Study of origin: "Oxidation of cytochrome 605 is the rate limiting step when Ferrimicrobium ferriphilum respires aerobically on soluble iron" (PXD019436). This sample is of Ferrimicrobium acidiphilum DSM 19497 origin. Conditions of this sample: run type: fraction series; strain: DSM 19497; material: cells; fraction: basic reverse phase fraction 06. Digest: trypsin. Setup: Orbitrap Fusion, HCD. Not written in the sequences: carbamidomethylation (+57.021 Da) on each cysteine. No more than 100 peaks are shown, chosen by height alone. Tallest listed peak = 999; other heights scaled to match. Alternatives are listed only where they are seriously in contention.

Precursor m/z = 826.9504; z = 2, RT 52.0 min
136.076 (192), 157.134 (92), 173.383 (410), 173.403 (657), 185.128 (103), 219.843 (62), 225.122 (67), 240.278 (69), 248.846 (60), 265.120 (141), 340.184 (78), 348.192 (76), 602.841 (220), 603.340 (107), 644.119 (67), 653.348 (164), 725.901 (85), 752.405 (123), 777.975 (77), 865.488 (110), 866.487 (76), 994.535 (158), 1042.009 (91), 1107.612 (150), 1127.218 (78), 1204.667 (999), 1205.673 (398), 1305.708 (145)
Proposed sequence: IAYTPIEIVDFMLK [secure]
Modified residues: none
Calculated mass: 1651.8895 Da
Mass error: -2.0 ppm
Explained intensity: 66%
Neutral mass: 1651.886 Da
Termini: one end was not made by the enzyme
Assignments: 752.405 y6, 865.488 y7, 994.535 y8, 1107.612 y9, 1204.667 y10, 602.841 y10++, 1305.708 y11, 653.348 y11++, 185.128 b2, 348.192 b3, 725.901 y12-H2O++, 157.134 a2, 265.120 internal YT, 136.076 imm. Y, 603.340 y10++ 13C, 866.487 y7 13C, 1205.673 y10 13C